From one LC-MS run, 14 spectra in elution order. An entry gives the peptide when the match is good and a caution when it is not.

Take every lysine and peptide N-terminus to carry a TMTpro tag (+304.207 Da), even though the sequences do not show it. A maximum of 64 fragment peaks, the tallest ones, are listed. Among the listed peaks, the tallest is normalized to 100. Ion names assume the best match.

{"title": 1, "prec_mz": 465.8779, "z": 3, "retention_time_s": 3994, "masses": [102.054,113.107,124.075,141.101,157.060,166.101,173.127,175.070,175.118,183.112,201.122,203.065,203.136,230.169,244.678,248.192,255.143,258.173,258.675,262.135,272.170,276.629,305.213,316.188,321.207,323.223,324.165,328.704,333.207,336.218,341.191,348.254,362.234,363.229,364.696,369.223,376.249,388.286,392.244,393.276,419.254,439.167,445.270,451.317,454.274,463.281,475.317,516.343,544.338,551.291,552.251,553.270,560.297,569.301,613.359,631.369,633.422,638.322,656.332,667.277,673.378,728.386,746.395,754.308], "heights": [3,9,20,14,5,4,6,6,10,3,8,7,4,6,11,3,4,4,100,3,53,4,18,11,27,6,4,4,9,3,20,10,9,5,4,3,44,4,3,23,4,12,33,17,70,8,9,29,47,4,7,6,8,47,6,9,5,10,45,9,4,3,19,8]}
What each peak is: 175.118 y1 +R, 272.170 y2 +P, 439.167 y3 +S(+79.97), 552.251 y4 +L, 276.629 y4++, 667.277 y5 +D, 754.308 y6 +S, 376.249 b1 +A, 255.143 y2-NH3, 341.191 y3-H3PO4, 454.274 y4-H3PO4, 569.301 y5-H3PO4, 656.332 y6-H3PO4, 445.270 b2-H3PO4, 544.338 b3-H3PO4, 631.369 b4-H3PO4, 746.395 b5-H3PO4, 348.254 a1, 175.070 int(SD-CO), 203.065 int(SD), 305.213 cleaved tag
Assignment: AS(+79.97)VSDLS(+79.97)PR
Estimated confidence: probable, 95%
Explained intensity: 53% | Bond coverage: 7 of 8

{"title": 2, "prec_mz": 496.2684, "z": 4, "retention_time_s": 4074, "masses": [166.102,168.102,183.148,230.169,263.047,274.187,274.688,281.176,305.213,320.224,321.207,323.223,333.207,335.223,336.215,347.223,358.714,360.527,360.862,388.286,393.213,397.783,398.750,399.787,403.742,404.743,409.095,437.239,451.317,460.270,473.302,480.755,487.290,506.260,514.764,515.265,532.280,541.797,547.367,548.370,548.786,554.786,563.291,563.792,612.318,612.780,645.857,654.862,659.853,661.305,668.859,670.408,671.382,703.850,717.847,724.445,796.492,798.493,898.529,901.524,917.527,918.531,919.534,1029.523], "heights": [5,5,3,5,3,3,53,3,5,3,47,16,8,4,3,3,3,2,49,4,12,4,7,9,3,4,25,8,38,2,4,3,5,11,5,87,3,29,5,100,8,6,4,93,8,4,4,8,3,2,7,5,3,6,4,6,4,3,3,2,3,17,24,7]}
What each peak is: 451.317 y1 +K, 548.370 y2 +P, 274.688 y2++, 437.239 b5++, 480.755 b6++ +S, 612.780 b8++ +S(+79.97)P, 661.305 b9++ +P, 717.847 b10++ +L, 1029.523 b7-H3PO4, 515.265 b7-H3PO4++, 563.792 b8-H3PO4++, 612.318 b9-H3PO4++, 668.859 b10-H3PO4++, 305.213 cleaved tag
Assignment: GREPESS(+79.97)PPLPK
Estimated confidence: probable, 90%
Other candidates: GREPES(+79.97)SPPLPK - unlikely, 5%
The fragments leave the site open.
Explained intensity: 51% | Bond coverage: 6 of 11

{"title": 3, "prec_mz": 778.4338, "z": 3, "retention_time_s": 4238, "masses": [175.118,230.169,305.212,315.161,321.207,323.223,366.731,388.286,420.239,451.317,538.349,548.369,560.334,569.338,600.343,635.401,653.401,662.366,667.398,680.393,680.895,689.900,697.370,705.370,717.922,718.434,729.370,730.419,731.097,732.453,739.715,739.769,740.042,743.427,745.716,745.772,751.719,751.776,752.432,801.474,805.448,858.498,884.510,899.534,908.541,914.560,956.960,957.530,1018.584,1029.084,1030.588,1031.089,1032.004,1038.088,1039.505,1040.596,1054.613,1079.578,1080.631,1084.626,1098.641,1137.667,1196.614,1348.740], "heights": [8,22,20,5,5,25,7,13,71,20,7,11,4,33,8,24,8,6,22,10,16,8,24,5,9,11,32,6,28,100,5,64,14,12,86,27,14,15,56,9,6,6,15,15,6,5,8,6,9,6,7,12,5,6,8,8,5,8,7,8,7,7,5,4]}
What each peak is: 451.317 y1 +K, 538.349 y2 +S, 635.401 y3 +P, 732.453 y4 +P, 366.731 y4++, 1196.614 y8, 957.530 y12++, 420.239 b1 +D, 705.370 b4 +PST, 1137.667 b5 +K, 569.338 b5++, 667.398 b7++ +PV, 717.922 b8++ +T, 801.474 y5-H3PO4, 1098.641 y8-H3PO4, 908.541 y12-H3PO4++, 560.334 b5-H2O++, 752.432 b9-H3PO4++, 745.772 parent-H3PO4+++, 718.434 int(PSTK), 914.560 int(PSTKPV), 305.212 cleaved tag
Assignment: DPSTKPVTS(+79.97)PPSK
Estimated confidence: confident, 98%
Explained intensity: 44% | Bond coverage: 9 of 12

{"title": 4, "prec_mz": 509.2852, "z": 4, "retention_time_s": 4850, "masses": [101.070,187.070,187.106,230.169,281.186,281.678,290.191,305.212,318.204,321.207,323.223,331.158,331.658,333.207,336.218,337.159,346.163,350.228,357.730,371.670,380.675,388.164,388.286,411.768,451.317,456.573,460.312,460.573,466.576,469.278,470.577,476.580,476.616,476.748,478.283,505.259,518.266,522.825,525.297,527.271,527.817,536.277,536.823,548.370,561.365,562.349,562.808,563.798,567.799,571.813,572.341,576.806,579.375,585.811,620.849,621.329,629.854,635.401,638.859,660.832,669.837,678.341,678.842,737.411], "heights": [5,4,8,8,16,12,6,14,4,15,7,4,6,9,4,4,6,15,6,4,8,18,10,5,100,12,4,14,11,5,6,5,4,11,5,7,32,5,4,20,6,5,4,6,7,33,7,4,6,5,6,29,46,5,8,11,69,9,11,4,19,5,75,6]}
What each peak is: 451.317 y1 +K, 579.375 y2 +Q, 290.191 y2++, 536.277 b7++, 585.811 b8++ +V, 621.329 b9++ +A, 678.842 b10++ +D, 561.365 y2-H2O, 562.349 y2-NH3, 281.678 y2-NH3++, 638.859 y10-NH3++, 357.730 b4-H3PO4++, 476.748 b6-H2O++, 527.271 b7-H2O++, 536.823 b8-H3PO4++, 576.806 b8-H2O++, 572.341 b9-H3PO4++, 629.854 b10-H3PO4++, 669.837 b10-H2O++, 187.070 int(AD), 331.158 int(AGTT), 101.070 imm(Q), 305.212 cleaved tag
Assignment: RLS(+79.97)AGTTVADVQK
Estimated confidence: likely, 75%
Other candidates: RLSAGT(+79.97)TVADVQK - unlikely, 10%; RLSAGTT(+79.97)VADVQK - unlikely, 5%
The fragments leave the site open.

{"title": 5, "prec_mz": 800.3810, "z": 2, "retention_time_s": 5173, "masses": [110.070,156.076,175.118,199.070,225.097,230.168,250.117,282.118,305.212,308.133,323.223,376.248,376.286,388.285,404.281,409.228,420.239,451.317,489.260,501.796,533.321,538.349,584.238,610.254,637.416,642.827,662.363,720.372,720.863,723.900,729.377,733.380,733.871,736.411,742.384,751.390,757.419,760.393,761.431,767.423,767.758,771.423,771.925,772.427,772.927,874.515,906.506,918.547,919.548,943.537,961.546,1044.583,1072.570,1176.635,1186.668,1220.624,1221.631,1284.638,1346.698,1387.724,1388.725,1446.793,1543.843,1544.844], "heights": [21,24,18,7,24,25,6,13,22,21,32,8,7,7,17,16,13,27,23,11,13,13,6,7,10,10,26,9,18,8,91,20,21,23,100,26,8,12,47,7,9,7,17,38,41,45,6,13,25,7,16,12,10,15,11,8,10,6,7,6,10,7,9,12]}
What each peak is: 156.076 y1 +H, 404.281 b1 +V, 533.321 b2 +E, 662.363 b3 +E, 761.431 b4 +V, 874.515 b5 +L, 961.546 b6 +S, 1176.635 b8 +TN, 225.097 y2-H3PO4, 943.537 b6-H2O, 1044.583 b7-H2O, 1346.698 b10-H3PO4, 376.286 a1, 751.390 parent-H3PO4++, 110.070 imm(H), 305.212 cleaved tag
Assignment: VEEVLSTNTS(+79.97)H
Estimated confidence: probable, 95%
Explained intensity: 28% | Bond coverage: 8 of 10

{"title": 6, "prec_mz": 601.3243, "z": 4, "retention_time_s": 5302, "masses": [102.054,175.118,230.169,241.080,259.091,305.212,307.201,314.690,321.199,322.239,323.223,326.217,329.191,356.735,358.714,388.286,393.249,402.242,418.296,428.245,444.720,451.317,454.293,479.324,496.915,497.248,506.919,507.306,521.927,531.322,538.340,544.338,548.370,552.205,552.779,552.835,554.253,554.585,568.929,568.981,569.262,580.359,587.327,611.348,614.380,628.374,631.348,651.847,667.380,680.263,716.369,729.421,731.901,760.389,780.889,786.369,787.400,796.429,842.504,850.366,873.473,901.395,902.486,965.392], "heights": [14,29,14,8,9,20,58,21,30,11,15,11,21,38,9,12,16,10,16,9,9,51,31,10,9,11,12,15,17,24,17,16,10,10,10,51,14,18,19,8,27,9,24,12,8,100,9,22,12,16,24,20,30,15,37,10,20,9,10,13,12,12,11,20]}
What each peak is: 175.118 y1 +R, 531.322 y5, 628.374 y6 +P, 314.690 y6++, 729.421 y7 +T, 842.504 y8 +L, 587.327 b5++, 651.847 b6++ +E, 716.369 b7++ +E, 780.889 b8++ +E, 611.348 y6-NH3, 454.293 b3-H3PO4++, 538.340 b5-H3PO4++, 667.380 b7-H3PO4++, 731.901 b8-H3PO4++, 102.054 imm(E), 305.212 cleaved tag
Assignment: TKS(+79.97)PAEEELTPSAVVR
Estimated confidence: likely, 80%
Other candidates: T(+79.97)KSPAEEELTPSAVVR - unlikely, 15%
The fragments leave the site open.

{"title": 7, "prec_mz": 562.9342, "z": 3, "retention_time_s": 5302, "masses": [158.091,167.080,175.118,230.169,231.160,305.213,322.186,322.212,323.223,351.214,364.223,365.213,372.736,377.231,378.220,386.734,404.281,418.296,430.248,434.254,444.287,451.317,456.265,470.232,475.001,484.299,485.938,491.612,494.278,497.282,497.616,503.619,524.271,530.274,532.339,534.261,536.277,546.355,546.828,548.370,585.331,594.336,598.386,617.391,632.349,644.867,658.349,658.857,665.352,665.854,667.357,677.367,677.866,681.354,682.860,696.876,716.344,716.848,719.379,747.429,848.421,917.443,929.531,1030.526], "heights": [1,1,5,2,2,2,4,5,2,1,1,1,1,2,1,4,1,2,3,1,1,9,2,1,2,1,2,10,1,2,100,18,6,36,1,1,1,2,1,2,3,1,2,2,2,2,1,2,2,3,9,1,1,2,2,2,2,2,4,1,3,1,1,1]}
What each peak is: 175.118 y1 +R, 322.186 y2 +F, 231.160 b1++ +R, 158.091 y1-NH3, 632.349 y5-H3PO4, 719.379 y6-H3PO4, 848.421 y7-H3PO4, 322.212 b3-H3PO4++, 386.734 b4-H3PO4++, 430.248 b5-H3PO4++, 470.232 b5-H2O++, 494.278 b6-H3PO4++, 534.261 b6-H2O++, 530.274 parent-H3PO4+++, 305.213 cleaved tag
Assignment: RLS(+79.97)ESQLS(+79.97)FR
Estimated confidence: likely, 65%
Other candidates: RLS(+79.97)ES(+79.97)QLSFR - unlikely, 30%
The fragments leave the site open.

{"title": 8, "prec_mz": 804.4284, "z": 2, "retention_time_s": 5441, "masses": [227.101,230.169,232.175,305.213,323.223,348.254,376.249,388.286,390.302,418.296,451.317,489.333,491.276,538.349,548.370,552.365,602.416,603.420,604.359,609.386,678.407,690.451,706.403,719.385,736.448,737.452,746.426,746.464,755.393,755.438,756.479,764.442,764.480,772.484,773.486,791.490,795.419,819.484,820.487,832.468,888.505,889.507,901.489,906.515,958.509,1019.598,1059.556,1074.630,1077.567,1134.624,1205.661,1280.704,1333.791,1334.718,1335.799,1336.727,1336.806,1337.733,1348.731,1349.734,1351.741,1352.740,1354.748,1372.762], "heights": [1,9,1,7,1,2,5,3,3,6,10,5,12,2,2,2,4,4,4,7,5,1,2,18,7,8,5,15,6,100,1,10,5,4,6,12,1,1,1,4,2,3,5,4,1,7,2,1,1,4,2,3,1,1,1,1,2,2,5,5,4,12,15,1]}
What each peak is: 451.317 y1 +K, 552.365 y2 +T, 609.386 y3 +G, 376.249 b1 +A, 491.276 b2 +D, 604.359 b3 +L, 719.385 b4 +D, 832.468 b5 +I, 678.407 y4-H3PO4, 791.490 y5-H3PO4, 906.515 y6-H3PO4, 1019.598 y7-H3PO4, 1134.624 y8-H3PO4, 901.489 b6-H3PO4, 958.509 b7-H3PO4, 1059.556 b8-H3PO4, 348.254 a1, 755.438 parent-H3PO4++, 795.419 parent-H2O++, 305.213 cleaved tag
Assignment: ADLDIS(+79.97)GTK
Estimated confidence: confident, 99%
Explained intensity: 54% | Bond coverage: 8 of 8

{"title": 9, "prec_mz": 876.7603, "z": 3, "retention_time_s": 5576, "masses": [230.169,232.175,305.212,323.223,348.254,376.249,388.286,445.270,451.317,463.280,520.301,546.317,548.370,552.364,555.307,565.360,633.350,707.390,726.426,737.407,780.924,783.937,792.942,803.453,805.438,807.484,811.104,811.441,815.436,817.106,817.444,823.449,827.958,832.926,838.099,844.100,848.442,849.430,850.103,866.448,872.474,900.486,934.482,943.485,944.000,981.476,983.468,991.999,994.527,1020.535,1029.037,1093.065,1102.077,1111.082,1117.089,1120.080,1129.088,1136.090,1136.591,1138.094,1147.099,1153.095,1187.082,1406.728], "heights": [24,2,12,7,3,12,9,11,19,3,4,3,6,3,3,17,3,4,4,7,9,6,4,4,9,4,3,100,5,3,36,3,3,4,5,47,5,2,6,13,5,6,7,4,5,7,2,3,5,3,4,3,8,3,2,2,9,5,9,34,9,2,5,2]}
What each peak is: 451.317 y1 +K, 565.360 y2 +N, 737.407 y4 +GD, 866.448 y5 +E, 981.476 y6 +D, 707.390 y7++ +K, 780.924 y8++ +F, 376.249 b1 +A, 848.442 y5-H2O, 849.430 y5-NH3, 815.436 y9-H3PO4++, 900.486 y11-H3PO4++, 944.000 y12-H3PO4++, 994.527 y13-H3PO4++, 445.270 b2-H3PO4, 546.317 b3-H3PO4, 633.350 b4-H3PO4, 803.453 b6-H3PO4, 832.926 b10-H3PO4++, 983.468 b13-H3PO4++, 348.254 a1, 844.100 parent-H3PO4+++, 305.212 cleaved tag
Assignment: AS(+79.97)TSGLS(+79.97)FKDEGDNK
Estimated confidence: possible, 40%
Other candidates: AST(+79.97)SGLS(+79.97)FKDEGDNK - unlikely, 35%; ASTS(+79.97)GLS(+79.97)FKDEGDNK - unlikely, 20%
The fragments leave the site open.

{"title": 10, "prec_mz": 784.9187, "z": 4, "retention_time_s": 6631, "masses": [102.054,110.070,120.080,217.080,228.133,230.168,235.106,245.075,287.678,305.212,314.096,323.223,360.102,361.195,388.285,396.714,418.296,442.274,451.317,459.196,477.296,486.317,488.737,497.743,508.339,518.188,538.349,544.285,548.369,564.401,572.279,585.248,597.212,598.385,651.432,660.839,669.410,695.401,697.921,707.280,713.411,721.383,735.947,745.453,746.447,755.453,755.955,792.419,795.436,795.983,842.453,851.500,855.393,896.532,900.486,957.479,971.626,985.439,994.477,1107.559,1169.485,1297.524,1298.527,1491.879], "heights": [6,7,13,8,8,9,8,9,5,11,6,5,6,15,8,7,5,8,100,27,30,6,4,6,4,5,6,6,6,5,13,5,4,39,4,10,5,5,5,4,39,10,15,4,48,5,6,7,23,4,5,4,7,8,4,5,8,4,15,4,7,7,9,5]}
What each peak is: 442.274 y4, 971.626 y6 +PK, 486.317 y6++, 795.436 y12++, 477.296 b2 +TA, 721.383 b4 +PM(+15.99), 792.419 b5 +A, 994.477 b7 +SD, 1107.559 b8 +L, 669.410 y10-H3PO4++, 697.921 y11-H3PO4++, 1491.879 y12-H3PO4, 746.447 y12-H3PO4++, 795.983 y13-H3PO4++, 900.486 y14-NH3++, 518.188 int(PM(+15.99)ASD), 305.212 cleaved tag
Assignment: TAPM(+15.99)ASDLNVQVPGPTVS(+79.97)PKPLGR
Estimated confidence: likely, 75%
Other candidates: TAPM(+15.99)ASDLNVQVPGPT(+79.97)VSPKPLGR - unlikely, 10%
The fragments leave the site open.

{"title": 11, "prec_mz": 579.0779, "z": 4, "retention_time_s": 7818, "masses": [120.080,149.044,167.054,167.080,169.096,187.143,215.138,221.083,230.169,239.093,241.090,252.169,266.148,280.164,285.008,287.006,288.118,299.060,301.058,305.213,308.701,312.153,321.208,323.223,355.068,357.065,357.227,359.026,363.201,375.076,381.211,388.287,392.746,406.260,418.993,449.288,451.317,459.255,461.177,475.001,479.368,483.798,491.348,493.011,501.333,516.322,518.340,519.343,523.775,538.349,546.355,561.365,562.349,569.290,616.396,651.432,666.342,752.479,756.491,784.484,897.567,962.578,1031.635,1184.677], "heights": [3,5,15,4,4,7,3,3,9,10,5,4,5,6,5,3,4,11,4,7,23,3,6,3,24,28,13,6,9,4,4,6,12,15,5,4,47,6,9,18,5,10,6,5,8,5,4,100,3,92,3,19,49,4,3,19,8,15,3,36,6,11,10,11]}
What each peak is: 451.317 y1 +K, 538.349 y2 +S, 651.432 y3 +L, 752.479 y4 +T, 406.260 b1 +T, 519.343 b2 +L, 616.396 b3 +P, 784.484 b5 +PA, 897.567 b6 +I, 1184.677 b9 +SAE, 1031.635 y7-H3PO4, 516.322 y7-H3PO4++, 501.333 b2-H2O, 491.348 a2, 756.491 a5, 169.096 int(PA), 187.143 int(IT-CO), 215.138 int(IT), 266.148 int(PPA), 288.118 int(SAE), 569.290 int(PAISAE), 305.213 cleaved tag
Assignment: TLPPAISAEPS(+79.97)ITLSK
Estimated confidence: probable, 95%
Explained intensity: 51% | Bond coverage: 10 of 15

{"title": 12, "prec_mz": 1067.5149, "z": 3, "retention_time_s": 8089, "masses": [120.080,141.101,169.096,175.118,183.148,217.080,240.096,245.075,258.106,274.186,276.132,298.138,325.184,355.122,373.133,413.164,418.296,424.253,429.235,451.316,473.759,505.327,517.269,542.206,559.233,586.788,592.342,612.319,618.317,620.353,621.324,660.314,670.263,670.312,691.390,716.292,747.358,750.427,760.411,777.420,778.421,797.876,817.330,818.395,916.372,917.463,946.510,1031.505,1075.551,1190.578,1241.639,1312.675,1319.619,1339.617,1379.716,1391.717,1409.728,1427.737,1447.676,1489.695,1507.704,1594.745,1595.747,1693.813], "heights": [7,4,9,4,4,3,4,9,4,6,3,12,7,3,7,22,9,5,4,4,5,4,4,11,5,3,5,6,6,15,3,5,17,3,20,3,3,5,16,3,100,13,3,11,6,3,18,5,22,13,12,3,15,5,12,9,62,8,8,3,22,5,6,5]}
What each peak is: 175.118 y1 +R, 274.186 y2 +V, 716.292 y6, 916.372 y8 +AE, 1339.617 y12, 670.312 y12++, 1507.704 y14 +PA, 418.296 b1 +L, 505.327 b2 +S, 620.353 b3 +D, 691.390 b4 +A, 778.421 b5 +S, 946.510 b7 +PA, 1075.551 b8 +E, 1190.578 b9 +D, 1319.619 b10 +E, 1447.676 b11 +Q, 1594.745 b12 +F, 1693.813 b13 +V, 517.269 y5-H3PO4, 618.317 y6-H3PO4, 747.358 y7-H3PO4, 818.395 y8-H3PO4, 917.463 y9-H3PO4, 1031.505 y10-H3PO4, 1241.639 y12-H3PO4, 621.324 y12-H3PO4++, 1312.675 y13-H3PO4, 1409.728 y14-H3PO4, 1489.695 y14-H2O, 760.411 b5-H2O, 750.427 a5, 141.101 int(PA-CO), 169.096 int(PA), 217.080 int(ED-CO), 240.096 int(EQ-H2O), 245.075 int(ED), 258.106 int(EQ), 276.132 int(QF), 298.138 int(PAE), 325.184 int(PLN), 355.122 int(DEQ-H2O), 373.133 int(DEQ), 413.164 int(PAED), 424.253 int(PLNV), 542.206 int(PAEDE), 592.342 int(PAPLNV), 670.263 int(PAEDEQ), 120.080 imm(F), 1595.747 b12 iso1
Assignment: LSDASPAEDEQFVPAPLNVAETSSS(+79.97)VR
Estimated confidence: possible, 40%
Other candidates: LSDASPAEDEQFVPAPLNVAETS(+79.97)SSVR - unlikely, 30%; LSDASPAEDEQFVPAPLNVAETSS(+79.97)SVR - unlikely, 25%
The fragments leave the site open.

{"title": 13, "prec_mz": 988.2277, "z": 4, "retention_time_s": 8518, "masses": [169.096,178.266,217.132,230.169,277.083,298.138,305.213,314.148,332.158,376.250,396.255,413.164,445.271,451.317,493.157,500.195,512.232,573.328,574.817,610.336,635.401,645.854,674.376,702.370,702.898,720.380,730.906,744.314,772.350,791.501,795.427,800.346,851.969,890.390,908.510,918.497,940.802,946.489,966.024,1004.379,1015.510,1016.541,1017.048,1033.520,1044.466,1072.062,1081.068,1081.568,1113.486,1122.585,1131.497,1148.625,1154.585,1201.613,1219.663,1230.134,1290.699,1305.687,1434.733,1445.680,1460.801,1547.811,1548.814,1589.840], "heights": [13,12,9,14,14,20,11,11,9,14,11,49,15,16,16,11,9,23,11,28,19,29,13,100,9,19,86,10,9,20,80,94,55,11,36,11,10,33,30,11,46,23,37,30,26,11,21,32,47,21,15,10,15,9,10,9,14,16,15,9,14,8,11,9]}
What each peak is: 451.317 y1 +K, 635.401 y3 +PS, 791.501 y4 +R, 396.255 y4++, 1148.625 y7 +NQD, 574.817 y7++, 1219.663 y8 +A, 610.336 y8++, 1290.699 y9 +A, 645.854 y9++, 1460.801 y11 +GL, 730.906 y11++, 1589.840 y12 +E, 795.427 y12++, 851.969 y13++ +L, 908.510 y14++ +L, 966.024 y15++ +D, 1016.541 y16++ +T, 1081.068 y17++ +E, 1154.585 y18++ +M(+15.99), 376.250 b1 +A, 800.346 b4 +S(+79.97)QE, 1044.466 b6 +PF, 1131.497 b7 +S, 1072.062 y17-H2O++, 1122.585 y18-CH4SO++, 445.271 b2-H3PO4, 573.328 b3-H3PO4, 702.370 b4-H3PO4, 946.489 b6-H3PO4, 1033.520 b7-H3PO4, 1113.486 b7-H2O, 1201.613 b9-H3PO4, 1445.680 b11-H3PO4, 772.350 a4, 169.096 int(PA), 277.083 int(M(+15.99)E), 298.138 int(PAE), 314.148 int(PFS-H2O), 332.158 int(PFS), 413.164 int(PAED), 493.157 int(M(+15.99)ETD), 512.232 int(PAEDV), 305.213 cleaved tag, 1017.048 y16++ iso1, 1081.568 y17++ iso1
Assignment: AS(+79.97)QEPFSPAEDVM(+15.99)ETDLLEGLAANQDRPSK
Estimated confidence: confident, 98%
Explained intensity: 83% | Bond coverage: 18 of 29

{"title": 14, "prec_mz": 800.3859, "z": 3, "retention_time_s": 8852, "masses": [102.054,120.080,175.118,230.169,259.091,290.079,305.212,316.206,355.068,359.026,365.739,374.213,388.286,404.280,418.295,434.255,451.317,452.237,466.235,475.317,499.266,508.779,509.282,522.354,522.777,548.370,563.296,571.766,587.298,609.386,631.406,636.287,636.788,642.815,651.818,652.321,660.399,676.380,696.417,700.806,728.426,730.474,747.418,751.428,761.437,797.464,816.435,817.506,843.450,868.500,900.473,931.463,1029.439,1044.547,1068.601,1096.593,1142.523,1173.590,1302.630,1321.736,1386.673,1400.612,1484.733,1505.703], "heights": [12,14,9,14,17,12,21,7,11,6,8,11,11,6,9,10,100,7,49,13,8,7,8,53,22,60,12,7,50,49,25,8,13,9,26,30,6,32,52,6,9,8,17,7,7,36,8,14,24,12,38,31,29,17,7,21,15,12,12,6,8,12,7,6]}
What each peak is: 451.317 y1 +K, 522.354 y2 +A, 609.386 y3 +S, 696.417 y4 +S, 797.464 y5 +T, 868.500 y6 +A, 434.255 b1 +E, 563.296 b2 +E, 676.380 b3 +L, 747.418 b4 +A, 1029.439 b6 +S(+79.97)D, 1142.523 b7 +L, 1400.612 b9 +EE, 816.435 b5-H3PO4, 931.463 b6-H3PO4, 1044.547 b7-H3PO4, 1173.590 b8-H3PO4, 1302.630 b9-H3PO4, 259.091 int(EE), 102.054 imm(E), 305.212 cleaved tag
Assignment: EELAS(+79.97)DLEEMATSSAK
Estimated confidence: confident, 99%
Explained intensity: 47% | Bond coverage: 13 of 15

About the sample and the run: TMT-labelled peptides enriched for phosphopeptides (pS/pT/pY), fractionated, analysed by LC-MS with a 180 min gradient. Conditions of this sample: fraction: 5. Digestion enzyme: trypsin. How were the ions fragmented? By HCD.